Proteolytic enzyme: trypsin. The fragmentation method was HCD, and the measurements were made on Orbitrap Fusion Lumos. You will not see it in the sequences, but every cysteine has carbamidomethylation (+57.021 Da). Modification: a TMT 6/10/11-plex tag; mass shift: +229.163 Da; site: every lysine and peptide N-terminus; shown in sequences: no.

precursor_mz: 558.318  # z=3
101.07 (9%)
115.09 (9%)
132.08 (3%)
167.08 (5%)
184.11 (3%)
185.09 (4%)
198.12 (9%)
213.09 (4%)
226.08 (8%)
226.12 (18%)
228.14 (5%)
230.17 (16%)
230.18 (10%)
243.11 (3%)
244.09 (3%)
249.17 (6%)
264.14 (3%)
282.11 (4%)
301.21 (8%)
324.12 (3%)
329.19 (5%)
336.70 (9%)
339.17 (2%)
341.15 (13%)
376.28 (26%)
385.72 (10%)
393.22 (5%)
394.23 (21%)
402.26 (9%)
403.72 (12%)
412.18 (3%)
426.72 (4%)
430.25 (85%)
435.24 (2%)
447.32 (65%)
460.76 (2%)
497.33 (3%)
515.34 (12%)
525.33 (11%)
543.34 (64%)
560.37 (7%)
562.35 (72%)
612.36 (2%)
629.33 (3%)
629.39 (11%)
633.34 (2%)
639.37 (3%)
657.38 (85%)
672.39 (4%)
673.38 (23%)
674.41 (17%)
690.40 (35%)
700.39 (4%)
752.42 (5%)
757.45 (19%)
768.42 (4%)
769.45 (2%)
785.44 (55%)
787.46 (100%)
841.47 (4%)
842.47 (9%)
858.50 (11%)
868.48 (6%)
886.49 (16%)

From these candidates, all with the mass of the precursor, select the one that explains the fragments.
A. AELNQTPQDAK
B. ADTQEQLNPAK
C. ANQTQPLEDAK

Choose A, AELNQTPQDAK.

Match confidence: confident, 99%
Peaks accounted for: 376.28 y1, 447.32 y2, 562.35 y3, 690.40 y4, 787.46 y5, 394.23 y5(2+), 301.21 b1, 430.25 b2, 543.34 b3, 657.38 b4, 785.44 b5, 886.49 b6, 672.39 y4-H2O, 673.38 y4-NH3, 336.70 y4-H2O(2+), 769.45 y5-H2O, 385.72 y5-NH3(2+), 525.33 b3-H2O, 639.37 b4-H2O, 768.42 b5-NH3, 868.48 b6-H2O, 402.26 a2, 515.34 a3, 629.39 a4, 757.45 a5, 858.50 a6, 198.12 int. PQ-CO, 226.12 int. PQ, 228.14 int. LN, 243.11 int. NQ, 244.09 int. QD, 341.15 int. PQD, 412.18 int. PQDA, 101.07 imm. Q, 230.17 cleaved tag